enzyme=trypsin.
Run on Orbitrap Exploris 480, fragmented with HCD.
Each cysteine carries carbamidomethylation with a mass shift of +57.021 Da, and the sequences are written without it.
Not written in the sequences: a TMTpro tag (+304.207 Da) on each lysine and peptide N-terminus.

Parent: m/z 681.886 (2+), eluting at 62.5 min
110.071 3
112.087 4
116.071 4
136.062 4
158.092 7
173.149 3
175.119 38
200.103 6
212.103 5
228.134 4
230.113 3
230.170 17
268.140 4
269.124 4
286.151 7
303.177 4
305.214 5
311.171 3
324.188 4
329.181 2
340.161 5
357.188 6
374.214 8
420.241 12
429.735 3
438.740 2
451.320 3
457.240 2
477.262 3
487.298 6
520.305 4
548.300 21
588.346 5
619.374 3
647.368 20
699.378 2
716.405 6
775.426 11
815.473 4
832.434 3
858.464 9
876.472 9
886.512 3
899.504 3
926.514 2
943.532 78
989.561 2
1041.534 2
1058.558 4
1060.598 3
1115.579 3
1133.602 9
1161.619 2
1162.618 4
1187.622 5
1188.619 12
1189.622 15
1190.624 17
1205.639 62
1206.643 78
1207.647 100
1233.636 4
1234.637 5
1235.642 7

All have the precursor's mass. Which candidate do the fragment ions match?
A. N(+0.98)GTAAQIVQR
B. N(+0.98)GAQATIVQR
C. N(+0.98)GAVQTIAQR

C, i.e. N(+0.98)GAVQTIAQR.

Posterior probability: 0.99
Peak assignments: 943.532 is y9+, 175.119 is y1+, 548.300 is b3+, 647.368 is b4+, 420.241 is b1+, 775.426 is b5+, 858.464 is b6-H2O+, 876.472 is b6+, 374.214 is y3+, 286.151 is y2-NH3+, 158.092 is y1-NH3+, 716.405 is y6+, 487.298 is y4+, 357.188 is y3-NH3+, 305.214 is tag ion, 588.346 is y5+, 112.087 is Imm-R-NH3, 303.177 is y2+, 228.134 is int(GAV), 815.473 is y7+, 520.305 is a3+, 477.262 is b2+, 886.512 is y8+, 1060.598 is b8+, 619.374 is a4+, 311.171 is int(VQT-H2O), 989.561 is b7+, 699.378 is y6-NH3+, 329.181 is int(VQT)